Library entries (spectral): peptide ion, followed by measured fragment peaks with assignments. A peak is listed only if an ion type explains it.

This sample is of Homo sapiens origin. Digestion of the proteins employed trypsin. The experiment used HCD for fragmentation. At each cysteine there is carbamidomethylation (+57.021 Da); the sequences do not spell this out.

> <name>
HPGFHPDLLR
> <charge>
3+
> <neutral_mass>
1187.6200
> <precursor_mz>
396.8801
#Mass,I(rel),assignment
86.097,0.09,imm L/I
110.071,1.00,imm H
120.081,0.04,imm F
155.081,0.05,internal-PG
158.092,0.01,y1-NH3
175.119,0.09,y1
185.092,0.02,internal-PD-CO
213.086,0.04,internal-PD
235.119,0.08,b2
271.176,0.01,y2-NH3
274.129,0.06,b3-H2O
288.204,0.02,y2
302.150,0.03,internal-PGF
307.186,0.14,y5^2+
326.172,0.03,internal-PDL
342.157,0.02,internal-GFH
351.194,0.01,y9^3+
375.716,0.05,y6^2+
401.286,0.14,y3
411.212,0.08,a4
421.200,0.03,b4-H2O
439.207,0.09,b4
477.760,0.02,y8^2+
516.315,0.13,y4
526.287,0.10,y9^2+
548.270,0.02,a5
558.256,0.03,b5-H2O
576.267,0.02,b5
613.365,0.27,y5
651.285,0.01,internal-PGFHPD
750.422,0.03,y6
END
Assignment confidence: 0.99

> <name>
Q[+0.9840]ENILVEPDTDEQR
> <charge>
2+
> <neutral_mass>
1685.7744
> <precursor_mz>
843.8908
#Mass,I(rel),assignment
175.119,0.02,y1
200.139,0.04,internal-NI-CO
213.086,0.02,internal-PD
228.133,0.05,internal-NI
231.096,0.02,a2
241.081,0.12,b2-H2O
244.093,0.02,internal-EN
259.092,0.08,b2
303.177,0.11,y2
339.163,0.02,internal-ENI-H2O
341.217,0.04,internal-NIL
355.122,0.34,b3-H2O
357.175,0.04,internal-ENI
373.133,0.34,b3
432.217,0.16,y3
458.222,0.10,a4
468.207,0.26,b4-H2O
486.217,0.25,b4
581.288,0.13,b5-H2O
582.277,0.10,b5-NH3
599.300,0.15,b5
648.289,0.25,y5
681.347,0.04,b6-NH3
698.372,0.05,b6
860.369,1.00,y7
989.412,0.75,y8
1088.479,0.83,y9
1201.562,0.69,y10
1314.650,0.08,y11
END
Assignment confidence: 0.95
Also possible: QEN[+0.9840]ILVEPDTDEQR - 0.05

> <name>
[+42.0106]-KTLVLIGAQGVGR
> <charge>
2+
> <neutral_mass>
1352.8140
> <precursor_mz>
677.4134
#Mass,I(rel),assignment
143.118,0.15,a1
175.119,0.06,y1
185.165,0.02,internal-LV-CO
213.160,0.06,internal-LV
215.139,0.05,internal-TL
232.140,0.07,y2
244.165,0.16,a2
254.150,0.22,b2-H2O
272.160,0.33,b2
284.196,0.05,internal-LIG
314.207,0.05,internal-TLV
326.244,0.04,internal-LVL
357.251,0.03,a3
367.234,0.34,b3-H2O
385.245,0.46,b3
388.231,0.08,y4
427.289,0.04,internal-TLVL
456.318,0.14,a4
466.303,0.04,b4-H2O
484.313,0.20,b4
516.290,0.07,y5
569.402,0.05,a5
579.387,0.07,b5-H2O
587.326,0.11,y6
597.395,0.09,b5
644.347,0.94,y7
757.431,0.68,y8
870.515,1.00,y9
969.583,0.47,y10
1082.667,0.48,y11
1183.720,0.11,y12
END
Assignment confidence: 0.90
Also possible: K[+42.0106]TLVLIGAQGVGR - 0.05

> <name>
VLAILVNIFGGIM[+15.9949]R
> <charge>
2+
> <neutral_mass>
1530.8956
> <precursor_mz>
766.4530
#Mass,I(rel),assignment
157.133,0.11,internal-LA-CO
185.128,0.15,internal-LA
185.164,0.32,a2
213.159,0.67,b2
227.173,0.09,internal-IL
284.196,1.00,b3
298.211,0.23,internal-LAI
326.244,0.07,internal-ILV
327.202,0.07,internal-LVN
369.285,0.28,a4
397.280,0.63,b4
411.293,0.07,internal-LAIL
482.366,0.10,a5
510.364,0.21,b5
549.280,0.23,y5
632.353,0.19,y6-CH4SO
696.348,0.54,y6
745.433,0.12,y7-CH4SO
809.432,0.18,y7
859.475,0.47,y8-CH4SO
923.472,0.84,y8
958.544,0.57,y9-CH4SO
1022.540,0.90,y9
1071.626,0.49,y10-CH4SO
1135.625,0.92,y10
1184.709,0.07,y11-CH4SO
1248.706,0.21,y11
1319.749,0.32,y12
END
Assignment confidence: 0.99

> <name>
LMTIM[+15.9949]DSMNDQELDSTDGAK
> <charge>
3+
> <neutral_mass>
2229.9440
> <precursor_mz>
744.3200
#Mass,I(rel),assignment
129.102,0.05,y1-H2O
130.086,0.04,y1-NH3
147.113,0.10,y1
187.144,0.11,internal-TI-CO
215.139,0.05,internal-TI
217.137,0.27,a2
230.077,0.04,internal-ND
233.096,0.03,internal-MT
244.093,0.03,internal-DQ
245.132,0.21,b2
275.171,0.24,y3
328.168,0.19,b3-H2O
346.179,0.22,b3
358.137,0.04,internal-NDQ
373.138,0.04,internal-DQE
390.197,0.11,y4
441.253,0.25,b4-H2O
459.263,0.06,b4
487.181,0.03,internal-NDQE
491.247,0.12,y5
578.279,0.47,y6
588.291,0.04,b5-H2O
606.298,0.09,b5
675.290,0.04,y7-H2O
693.306,1.00,y7
721.330,0.05,b6
788.380,0.03,y8-H2O
790.355,0.04,b7-H2O
806.390,0.70,y8
917.428,0.11,y9-H2O
935.432,0.36,y9
1046.469,0.05,y10-NH3
1063.493,0.04,y10
END
Assignment confidence: 0.99

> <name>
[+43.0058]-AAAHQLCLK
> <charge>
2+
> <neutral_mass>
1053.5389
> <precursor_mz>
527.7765
#Mass,I(rel),assignment
84.045,0.18,imm Q-NH3
84.081,0.73,imm K-NH3
86.097,0.70,imm L/I
87.056,0.10,a1
101.071,0.20,imm Q
101.108,0.05,imm K
110.072,0.71,imm H
115.050,0.41,b1
115.087,0.12,internal-AA-CO
129.102,1.00,y1-H2O
130.086,0.56,y1-NH3
133.043,0.20,imm C(cam)
143.081,0.14,internal-AA
147.113,0.71,y1
158.092,0.06,a2
186.087,0.45,b2
209.103,0.10,internal-AH
257.124,0.06,b3
260.196,0.18,y2
266.125,0.12,internal-HQ
274.122,0.06,internal-LC
337.159,0.06,internal-AHQ
394.180,0.11,b4
399.718,0.36,y6^2+
402.178,0.06,internal-QLC
420.227,0.17,y3
435.238,0.10,y7^2+
470.754,0.07,y8^2+
522.245,0.12,b5
533.311,0.16,y4
539.235,0.05,internal-HQLC
635.324,0.09,b6
644.344,0.14,y5-NH3
661.368,0.17,y5
798.426,0.11,y6
869.470,0.07,y7
END
Assignment confidence: 0.99